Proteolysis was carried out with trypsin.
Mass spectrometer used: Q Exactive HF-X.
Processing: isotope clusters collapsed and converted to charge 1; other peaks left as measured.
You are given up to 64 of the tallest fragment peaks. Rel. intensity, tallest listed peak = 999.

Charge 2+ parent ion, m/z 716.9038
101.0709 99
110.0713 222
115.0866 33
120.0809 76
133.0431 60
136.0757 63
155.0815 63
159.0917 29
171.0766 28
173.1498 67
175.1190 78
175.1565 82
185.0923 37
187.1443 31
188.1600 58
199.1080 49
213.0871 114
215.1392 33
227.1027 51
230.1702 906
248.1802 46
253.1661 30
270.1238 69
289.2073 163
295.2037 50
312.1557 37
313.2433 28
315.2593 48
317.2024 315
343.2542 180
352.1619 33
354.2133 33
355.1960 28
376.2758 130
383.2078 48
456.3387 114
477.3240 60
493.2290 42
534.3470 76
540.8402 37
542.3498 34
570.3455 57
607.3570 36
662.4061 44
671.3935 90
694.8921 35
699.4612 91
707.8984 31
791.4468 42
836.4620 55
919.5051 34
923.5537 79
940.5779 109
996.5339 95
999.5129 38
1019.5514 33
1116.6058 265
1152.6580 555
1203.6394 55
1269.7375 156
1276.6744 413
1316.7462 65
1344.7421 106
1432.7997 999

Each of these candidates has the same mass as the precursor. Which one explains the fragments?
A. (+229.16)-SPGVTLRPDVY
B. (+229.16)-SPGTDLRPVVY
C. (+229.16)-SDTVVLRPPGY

Answer: A ((+229.16)-SPGVTLRPDVY). The matched b and y ions number 8 for A, 4 for B and 2 for C.

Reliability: 99%
Annotation: 136.0757 = imm. Y; 230.1702 = whole tag; 289.2073 = a1; 312.1557 = internal PDV; 317.2024 = b1; 355.1960 = internal PGVT; 493.2290 = y4; 542.3498 = a4; 570.3455 = b4; 671.3935 = b5; 707.8984 = p-H2O++; 923.5537 = b7-NH3; 940.5779 = b7; 1019.5514 = y9; 1116.6058 = y10; 1152.6580 = b9; 1432.7997 = p